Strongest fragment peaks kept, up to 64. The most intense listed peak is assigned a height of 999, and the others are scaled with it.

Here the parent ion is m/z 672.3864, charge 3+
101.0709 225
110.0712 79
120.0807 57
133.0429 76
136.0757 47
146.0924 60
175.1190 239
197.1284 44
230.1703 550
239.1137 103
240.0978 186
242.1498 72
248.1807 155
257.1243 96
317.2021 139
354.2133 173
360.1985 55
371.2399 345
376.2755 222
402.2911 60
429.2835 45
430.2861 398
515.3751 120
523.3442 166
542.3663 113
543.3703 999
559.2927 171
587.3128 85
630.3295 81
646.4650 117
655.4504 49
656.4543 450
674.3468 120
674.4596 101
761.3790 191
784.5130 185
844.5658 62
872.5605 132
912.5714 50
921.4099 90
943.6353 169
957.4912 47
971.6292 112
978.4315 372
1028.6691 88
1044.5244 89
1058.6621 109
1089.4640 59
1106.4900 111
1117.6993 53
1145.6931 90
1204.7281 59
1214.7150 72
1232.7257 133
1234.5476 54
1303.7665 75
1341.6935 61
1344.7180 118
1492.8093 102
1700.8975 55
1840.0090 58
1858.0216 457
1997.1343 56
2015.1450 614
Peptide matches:
#1 (tmt)-SK(tmt)PTVSSSMEFK(tmt) - near certain, 99%
Matched intensity: 37%
Bond coverage: 9 of 11
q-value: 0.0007
Protein: Apolipoprotein B-100 (APOB, P04114)
Residues: 3450-3461
Taxon: Homo sapiens
Fragment assignments:
120.0807 Imm-F
230.1703 cleaved tag
317.2021 b1
376.2755 y1
523.3442 y2
646.4650 a2
656.4543 b2-H2O
674.4596 b2
844.5658 a4
872.5605 b4
943.6353 a5
957.4912 y6
971.6292 b5
1044.5244 y7
1058.6621 b6
1117.6993 a7
1145.6931 b7
1204.7281 a8
1214.7150 b8-H2O
1232.7257 b8
1341.6935 y10
1492.8093 b10
2015.1450 parent

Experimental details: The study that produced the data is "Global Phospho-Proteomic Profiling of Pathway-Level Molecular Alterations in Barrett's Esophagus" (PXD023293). The sample was sourced from Homo sapiens. Conditions of this sample: material: esophageal biopsy; multiplexed: Barrett's esophagus, paired adjacent normal and non-Barrett's control biopsies. Protein digestion was performed with trypsin. Run on Q Exactive HF-X. These are deconvoluted peaks, so an ion of higher charge, the precursor included, can appear at its 1+ m/z.